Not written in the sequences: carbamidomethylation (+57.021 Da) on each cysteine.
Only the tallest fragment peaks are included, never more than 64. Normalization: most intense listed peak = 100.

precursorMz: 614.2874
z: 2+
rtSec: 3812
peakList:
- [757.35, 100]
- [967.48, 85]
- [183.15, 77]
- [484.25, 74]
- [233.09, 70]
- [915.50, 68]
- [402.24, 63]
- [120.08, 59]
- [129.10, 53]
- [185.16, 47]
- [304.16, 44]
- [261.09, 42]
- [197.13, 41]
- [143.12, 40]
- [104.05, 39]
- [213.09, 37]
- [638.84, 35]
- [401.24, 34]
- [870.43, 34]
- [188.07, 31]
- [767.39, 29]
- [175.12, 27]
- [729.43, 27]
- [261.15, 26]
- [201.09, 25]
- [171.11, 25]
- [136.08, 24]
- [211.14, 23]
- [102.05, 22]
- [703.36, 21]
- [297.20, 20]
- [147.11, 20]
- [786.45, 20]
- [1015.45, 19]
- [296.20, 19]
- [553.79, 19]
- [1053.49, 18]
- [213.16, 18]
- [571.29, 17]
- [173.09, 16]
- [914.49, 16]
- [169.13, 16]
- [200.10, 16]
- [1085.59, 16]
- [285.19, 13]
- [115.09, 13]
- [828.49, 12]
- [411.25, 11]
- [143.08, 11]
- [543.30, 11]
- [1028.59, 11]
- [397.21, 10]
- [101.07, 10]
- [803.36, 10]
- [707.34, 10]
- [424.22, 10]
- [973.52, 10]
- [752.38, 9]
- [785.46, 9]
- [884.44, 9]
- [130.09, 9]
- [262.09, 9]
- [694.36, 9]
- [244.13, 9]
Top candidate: MEPIGEFYNK 0.99
Mods: none
Share of listed intensity explained: 40%
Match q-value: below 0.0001
Neutral mass: 1226.560 Da
Peaks accounted for: immonium E = 102.05, immonium M = 104.05, immonium F = 120.08, y1-H2O = 129.10, y1-NH3 = 130.09, immonium Y = 136.08, y1 = 147.11, a2 = 233.09, y2-NH3 = 244.13, b2 = 261.09, y2 = 261.15, internal-EPIG = 397.21, y3 = 424.22, y8++ = 484.25, y4 = 571.29, internal-PIGEFY = 707.34, y6 = 757.35, y7 = 870.43, y8 = 967.48

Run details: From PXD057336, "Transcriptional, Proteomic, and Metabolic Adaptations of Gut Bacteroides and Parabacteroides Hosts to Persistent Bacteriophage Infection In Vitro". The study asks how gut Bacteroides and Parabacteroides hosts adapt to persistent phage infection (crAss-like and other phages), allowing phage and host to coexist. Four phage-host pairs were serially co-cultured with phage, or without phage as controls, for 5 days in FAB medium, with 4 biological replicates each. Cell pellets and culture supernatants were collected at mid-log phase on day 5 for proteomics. Digestion: trypsin. These are HCD spectra acquired on Orbitrap Exploris 480.